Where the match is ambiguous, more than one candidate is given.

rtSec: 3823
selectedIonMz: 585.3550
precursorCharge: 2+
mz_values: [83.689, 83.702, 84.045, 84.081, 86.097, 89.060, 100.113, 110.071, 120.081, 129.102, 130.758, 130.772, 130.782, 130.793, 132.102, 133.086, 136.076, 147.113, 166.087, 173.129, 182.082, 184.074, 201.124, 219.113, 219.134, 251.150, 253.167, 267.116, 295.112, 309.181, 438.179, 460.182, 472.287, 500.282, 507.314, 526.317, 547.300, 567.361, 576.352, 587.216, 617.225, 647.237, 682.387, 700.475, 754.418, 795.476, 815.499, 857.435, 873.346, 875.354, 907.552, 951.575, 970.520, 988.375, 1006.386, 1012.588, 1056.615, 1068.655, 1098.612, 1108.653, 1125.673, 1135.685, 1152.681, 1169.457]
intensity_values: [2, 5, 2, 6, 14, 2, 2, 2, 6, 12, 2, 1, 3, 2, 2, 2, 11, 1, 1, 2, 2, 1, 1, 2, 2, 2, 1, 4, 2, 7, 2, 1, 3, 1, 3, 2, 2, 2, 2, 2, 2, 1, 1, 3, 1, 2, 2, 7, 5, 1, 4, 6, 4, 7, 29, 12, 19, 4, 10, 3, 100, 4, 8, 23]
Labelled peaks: 132.102 = y1 +L, 219.134 = y2 +S, 700.475 = y6, 815.499 = y7 +D, 1068.655 = y9 +PR, 682.387 = b6, 795.476 = b7 +L, 951.575 = b8 +R, 201.124 = y2-H2O, 526.317 = y9-NH3 2+, 576.352 = parent-H2O 2+, 86.097 = immonium L/I
Assignment: TPRDLVLRSL (high, 90%)
PTMs: none | Elemental formula: C51H92N16O15 | Error: +2.3 ppm | Matched intensity: 10% | Bond coverage: 7 of 9 | From protein: Unconventional myosin-Ig (MYO1G, B0I1T2) | Location: 317-326 | Taxon: Homo sapiens | Observed mass: 1168.695 Da

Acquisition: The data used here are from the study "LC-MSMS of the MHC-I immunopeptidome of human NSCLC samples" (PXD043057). Taxonomy: Homo sapiens. The sample: material: lung tumor tissue; clinical group: non-small cell lung carcinoma; extract: MHC class I immunoprecipitation (W6/32), eluted peptides. These peptides were analyzed without prior protease digestion. Acquisition was done on orbitrap.